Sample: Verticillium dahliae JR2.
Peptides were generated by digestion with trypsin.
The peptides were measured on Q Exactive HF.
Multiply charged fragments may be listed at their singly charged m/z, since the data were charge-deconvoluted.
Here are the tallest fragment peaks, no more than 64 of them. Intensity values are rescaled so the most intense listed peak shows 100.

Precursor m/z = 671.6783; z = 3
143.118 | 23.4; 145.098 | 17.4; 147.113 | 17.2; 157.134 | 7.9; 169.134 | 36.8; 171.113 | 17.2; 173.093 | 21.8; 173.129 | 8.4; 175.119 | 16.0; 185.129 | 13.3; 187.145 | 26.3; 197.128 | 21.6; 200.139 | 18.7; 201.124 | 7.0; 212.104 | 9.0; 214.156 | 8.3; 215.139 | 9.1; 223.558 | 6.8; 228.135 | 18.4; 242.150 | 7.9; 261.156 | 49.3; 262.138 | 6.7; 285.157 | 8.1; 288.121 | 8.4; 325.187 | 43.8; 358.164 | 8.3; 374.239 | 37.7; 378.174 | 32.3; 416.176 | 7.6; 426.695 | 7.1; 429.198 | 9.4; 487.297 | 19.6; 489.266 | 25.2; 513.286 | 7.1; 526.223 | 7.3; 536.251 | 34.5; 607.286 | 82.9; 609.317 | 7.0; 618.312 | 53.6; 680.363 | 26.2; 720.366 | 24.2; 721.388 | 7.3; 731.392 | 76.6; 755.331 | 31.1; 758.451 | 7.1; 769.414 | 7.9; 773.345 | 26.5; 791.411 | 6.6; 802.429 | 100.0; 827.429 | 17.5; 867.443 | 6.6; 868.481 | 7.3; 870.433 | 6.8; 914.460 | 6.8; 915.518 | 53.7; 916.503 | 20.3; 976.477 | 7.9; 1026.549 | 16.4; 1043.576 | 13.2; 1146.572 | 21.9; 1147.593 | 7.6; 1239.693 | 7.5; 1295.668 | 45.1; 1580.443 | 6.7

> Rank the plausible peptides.
AVNINKEVYDFLASAC(+57.02)AK
Probability: 0.98

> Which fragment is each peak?
y6	607.286
y5	536.251
y3	378.174
y7	720.366
a2	143.118
b10	1146.572
y2-H2O	200.139
b2	171.113
y1	147.113
b3	285.157
b7	769.414
b8	868.481
y2-NH3	201.124
y8	867.443
Probably co-isolated: TADQGAQTPVQLAIEDIGGK, 3+, precursor 671.35. Ions: b2 173.093, y3 261.156, b3 288.121, y4 374.239, b4 416.176, y5 489.266, y6 618.312, y7 731.392, b8 773.345, y8 802.429, y9 915.518, y10 1043.576, y12 1239.693